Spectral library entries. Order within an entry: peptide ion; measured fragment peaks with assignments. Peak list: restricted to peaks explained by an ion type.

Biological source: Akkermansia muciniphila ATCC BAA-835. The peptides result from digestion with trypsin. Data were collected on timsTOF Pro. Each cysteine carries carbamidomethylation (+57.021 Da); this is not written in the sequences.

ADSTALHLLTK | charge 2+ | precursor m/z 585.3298
248.161,5 "y2"|251.152,2 "int. LH"|
256.093,2 "b3-H2O"|274.103,2 "b3"|
322.185,5 "int. ALH"|357.137,3 "b4-H2O"|
361.246,6 "y3"|375.159,2 "b4"|
428.174,6 "b5-H2O"|446.189,2 "b5"|
474.328,9 "y4"|541.262,2 "b6-H2O"|
559.267,3 "b6"|611.386,24 "y5"|
696.326,6 "b7"|724.470,21 "y6"|
795.508,7 "y7"|809.410,6 "b8"|
896.550,11 "y8"|922.490,4 "b9"|
965.576,8 "y9-H2O"|983.585,26 "y9"|
1023.548,2 "b10"|1098.611,17 "y10"|
1169.649,100 "precursor"
Estimated confidence: 0.99

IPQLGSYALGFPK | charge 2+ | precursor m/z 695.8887
198.121,1 "int. PQ-CO"|226.117,4 "int. PQ"|
244.163,5 "y2"|311.210,1 "a3"|
339.202,10 "b3"|391.233,3 "y3"|
448.253,5 "y4"|483.251,2 "int. PQLGS"|
561.334,2 "y5"|581.808,8 "y11-H2O^2"|
630.336,9 "y12-H2O^2"|630.826,1 "y12-NH3^2"|
632.380,3 "y6"|639.346,54 "y12^2"|
687.386,1 "precursor-NH3^2"|795.438,3 "y7"|
882.472,2 "y8"|1000.532,1 "b10"|
1052.569,14 "y10"|1180.643,1 "y11"|
1277.685,100 "y12"|1390.765,79 "precursor"
Estimated confidence: 0.99

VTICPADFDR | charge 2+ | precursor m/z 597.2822
273.121,2 "y2-NH3"|296.198,8 "b3-H2O"|
375.170,7 "int. TIC"|437.211,7 "y3"|
446.244,3 "a4"|474.235,7 "b4"|
547.753,4 "y9^2"|552.244,6 "y4"|
571.282,1 "b5"|623.278,9 "y5"|
703.301,2 "y6-NH3"|720.331,100 "y6"|
863.331,4 "y7-NH3"|880.358,54 "y7"|
993.442,30 "y8"|1094.502,5 "y9"|
1193.558,16 "precursor"
Estimated confidence: 0.99

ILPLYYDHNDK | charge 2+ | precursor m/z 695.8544
227.174,1 "b2"|324.224,1 "b3"|
374.207,4 "int. PLY"|376.182,1 "y3"|
477.701,1 "y7^2"|513.242,7 "y4"|
534.249,1 "y8^2"|574.263,2 "y9-NH3^2"|
628.265,4 "y5"|687.345,1 "precursor-NH3^2"|
773.326,1 "y6-H2O"|791.331,7 "y6"|
937.367,1 "y7-NH3"|954.391,12 "y7"|
1067.470,4 "y8"|1164.528,100 "y9"|
1277.602,6 "y10"
Estimated confidence: 0.99